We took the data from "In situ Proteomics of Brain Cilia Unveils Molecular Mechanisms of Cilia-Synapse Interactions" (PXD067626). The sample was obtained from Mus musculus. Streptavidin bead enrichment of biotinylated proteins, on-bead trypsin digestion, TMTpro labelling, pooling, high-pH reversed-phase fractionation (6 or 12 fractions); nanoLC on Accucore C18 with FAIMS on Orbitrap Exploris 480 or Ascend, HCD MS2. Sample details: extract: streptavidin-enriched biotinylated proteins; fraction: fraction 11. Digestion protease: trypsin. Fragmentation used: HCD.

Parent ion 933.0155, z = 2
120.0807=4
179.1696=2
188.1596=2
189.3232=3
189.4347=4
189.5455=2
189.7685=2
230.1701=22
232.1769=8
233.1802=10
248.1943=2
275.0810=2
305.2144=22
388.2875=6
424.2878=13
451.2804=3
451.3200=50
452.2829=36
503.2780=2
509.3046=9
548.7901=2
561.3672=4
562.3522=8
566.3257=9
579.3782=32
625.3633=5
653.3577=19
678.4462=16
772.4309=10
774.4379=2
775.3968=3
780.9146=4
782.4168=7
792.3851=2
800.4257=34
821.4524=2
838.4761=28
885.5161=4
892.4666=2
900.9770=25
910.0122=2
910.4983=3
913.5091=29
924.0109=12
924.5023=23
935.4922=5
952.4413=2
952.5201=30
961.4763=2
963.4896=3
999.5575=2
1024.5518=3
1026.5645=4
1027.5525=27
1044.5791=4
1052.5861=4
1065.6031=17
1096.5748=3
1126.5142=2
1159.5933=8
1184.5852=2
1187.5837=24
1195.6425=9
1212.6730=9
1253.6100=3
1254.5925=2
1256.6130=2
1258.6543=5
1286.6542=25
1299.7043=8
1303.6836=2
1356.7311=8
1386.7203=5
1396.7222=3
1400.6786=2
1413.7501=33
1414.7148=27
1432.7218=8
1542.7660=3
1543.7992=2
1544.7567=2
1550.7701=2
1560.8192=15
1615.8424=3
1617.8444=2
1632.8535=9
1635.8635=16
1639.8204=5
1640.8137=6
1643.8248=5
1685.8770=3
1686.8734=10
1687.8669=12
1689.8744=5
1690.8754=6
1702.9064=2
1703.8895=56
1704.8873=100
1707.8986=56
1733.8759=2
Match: [TMTpro]-FGGSFLNC[Carbamidomethyl]VQK[TMTpro]
Probability: 99%
PTMs: a TMTpro tag on the N-terminus, carbamidomethylation on C8 and a TMTpro tag on K11 | Chemical formula: C72[13C]14H135N17[15N]4O22S | Mass error: +0.1 ppm | Bond coverage: 10 of 10 | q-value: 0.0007 | Taxon: Mus musculus | Neutral mass: 1864.016 Da | Order not fixed by the main ion series: none
Ions assigned:
immonium F	120.0807
internal NC[Carbamidomethyl]	275.0810
intact tag	305.2144
a1	424.2878
y1	451.3200
b1	452.2829
b2	509.3046
y2-18	561.3672
y2-17	562.3522
b3	566.3257
y2	579.3782
a4	625.3633
b4	653.3577
y3	678.4462
a5	772.4309
b5-18	782.4168
b5	800.4257
y4-17	821.4524
y4	838.4761
a6	885.5161
b6	913.5091
prec-18^2+	924.0109
prec-17^2+	924.5023
y5-17	935.4922
y5	952.5201
a7	999.5575
b7	1027.5525
y6	1065.6031
a8	1159.5933
b8	1187.5837
y7-17	1195.6425
y7	1212.6730
a9	1258.6543
b9	1286.6542
y8	1299.7043
y9	1356.7311
a10	1386.7203
y10	1413.7501
b10	1414.7148